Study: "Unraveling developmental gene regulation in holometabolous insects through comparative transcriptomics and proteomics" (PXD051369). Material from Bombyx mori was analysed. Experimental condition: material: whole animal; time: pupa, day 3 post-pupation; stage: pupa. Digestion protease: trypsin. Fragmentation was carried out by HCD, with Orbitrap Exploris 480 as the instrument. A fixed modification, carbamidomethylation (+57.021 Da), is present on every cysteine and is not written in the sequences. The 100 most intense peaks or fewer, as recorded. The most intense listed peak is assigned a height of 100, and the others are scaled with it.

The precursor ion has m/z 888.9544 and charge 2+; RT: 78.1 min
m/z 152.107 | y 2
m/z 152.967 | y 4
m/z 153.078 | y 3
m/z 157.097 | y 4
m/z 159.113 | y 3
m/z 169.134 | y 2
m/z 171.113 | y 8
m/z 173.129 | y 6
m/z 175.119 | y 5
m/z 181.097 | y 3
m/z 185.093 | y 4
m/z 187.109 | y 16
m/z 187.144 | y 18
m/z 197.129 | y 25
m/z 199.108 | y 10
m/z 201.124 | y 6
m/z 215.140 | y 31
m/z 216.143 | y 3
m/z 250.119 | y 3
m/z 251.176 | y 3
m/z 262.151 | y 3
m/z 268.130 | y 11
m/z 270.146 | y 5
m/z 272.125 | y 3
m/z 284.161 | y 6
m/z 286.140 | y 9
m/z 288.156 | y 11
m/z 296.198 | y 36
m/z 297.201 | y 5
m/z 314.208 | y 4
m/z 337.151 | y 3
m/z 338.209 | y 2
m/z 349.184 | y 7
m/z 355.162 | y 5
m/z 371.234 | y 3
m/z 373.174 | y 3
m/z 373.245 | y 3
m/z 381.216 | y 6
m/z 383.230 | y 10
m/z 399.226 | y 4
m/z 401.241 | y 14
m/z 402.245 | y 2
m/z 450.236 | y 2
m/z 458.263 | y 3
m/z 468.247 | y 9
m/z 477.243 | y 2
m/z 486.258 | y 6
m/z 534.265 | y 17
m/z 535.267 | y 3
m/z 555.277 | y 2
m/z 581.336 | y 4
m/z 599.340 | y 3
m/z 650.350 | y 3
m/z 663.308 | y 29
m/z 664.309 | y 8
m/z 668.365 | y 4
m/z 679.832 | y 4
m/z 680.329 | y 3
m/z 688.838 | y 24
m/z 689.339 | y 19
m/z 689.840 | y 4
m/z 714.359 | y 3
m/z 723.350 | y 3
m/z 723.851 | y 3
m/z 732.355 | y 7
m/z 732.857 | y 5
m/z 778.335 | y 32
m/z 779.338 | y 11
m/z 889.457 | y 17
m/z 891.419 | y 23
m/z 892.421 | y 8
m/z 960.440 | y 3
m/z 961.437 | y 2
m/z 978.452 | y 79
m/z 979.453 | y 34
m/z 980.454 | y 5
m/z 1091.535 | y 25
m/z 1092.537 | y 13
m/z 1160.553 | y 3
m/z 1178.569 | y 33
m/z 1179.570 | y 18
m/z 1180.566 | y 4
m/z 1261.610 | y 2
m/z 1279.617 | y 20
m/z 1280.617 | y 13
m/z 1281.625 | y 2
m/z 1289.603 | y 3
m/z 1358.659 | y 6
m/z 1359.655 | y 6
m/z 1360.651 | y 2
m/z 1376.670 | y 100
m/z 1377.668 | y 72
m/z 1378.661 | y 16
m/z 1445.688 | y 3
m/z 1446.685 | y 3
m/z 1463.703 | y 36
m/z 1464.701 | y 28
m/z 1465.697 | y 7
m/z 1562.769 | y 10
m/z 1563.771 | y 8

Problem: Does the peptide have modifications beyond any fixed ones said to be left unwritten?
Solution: No, nothing to report.

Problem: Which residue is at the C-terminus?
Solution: Arginine, symbol R.

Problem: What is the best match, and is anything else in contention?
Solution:
#1 LTVSPTSLSIDEGQSSR (confidence 0.99)

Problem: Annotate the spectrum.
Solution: 157.097 internal SP-CO, 159.113 internal VS-CO, 171.113 internal PT-CO, 173.129 internal TV-CO, 175.119 y1, 181.097 internal PT-H2O, 185.093 internal SP, 187.109 internal VS, 187.144 a2, 197.129 b2-H2O, 199.108 internal PT, 201.124 internal TV, 215.140 b2, 216.143 b2 iso1, 262.151 y2, 268.130 internal SPT-H2O, 270.146 internal TVS-H2O, 284.161 internal VSP, 286.140 internal SPT, 288.156 internal TVS, 296.198 b3-H2O, 297.201 b3-H2O iso1, 314.208 b3, 349.184 y3, 373.174 internal SPTS, 373.245 a4, 383.230 b4-H2O, 399.226 internal PTSL, 401.241 b4, 402.245 b4 iso1, 477.243 y4, 486.258 internal PTSLS, 534.265 y5, 535.267 y5 iso1, 581.336 b6-H2O, 599.340 b6, 663.308 y6, 664.309 y6 iso1, 668.365 b7-H2O, 679.832 y13-H2O^2+, 680.329 y13-H2O^2+ iso1, 688.838 y13^2+, 689.339 y13^2+ iso1, 689.840 y13^2+ iso2, 723.350 y14-H2O^2+, 723.851 y14-H2O^2+ iso1, 732.355 y14^2+, 732.857 y14^2+ iso1, 778.335 y7, 779.338 y7 iso1, 891.419 y8, 892.421 y8 iso1, 960.440 y9-H2O, 961.437 y9-H2O iso1, 978.452 y9, 979.453 y9 iso1, 980.454 y9 iso2, 1091.535 y10, 1092.537 y10 iso1, 1160.553 y11-H2O, 1178.569 y11, 1179.570 y11 iso1, 1180.566 y11 iso2, 1261.610 y12-H2O, 1279.617 y12, 1280.617 y12 iso1, 1281.625 y12 iso2, 1358.659 y13-H2O, 1359.655 y13-H2O iso1, 1360.651 y13-H2O iso2, 1376.670 y13, 1377.668 y13 iso1, 1378.661 y13 iso2, 1445.688 y14-H2O, 1446.685 y14-H2O iso1, 1463.703 y14, 1464.701 y14 iso1, 1465.697 y14 iso2, 1562.769 y15, 1563.771 y15 iso1

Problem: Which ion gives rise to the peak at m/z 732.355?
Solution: The peak at m/z 732.355 belongs to y14^2+, i.e. the last 14 residues (SPTSLSIDEGQSSR), charge 2+.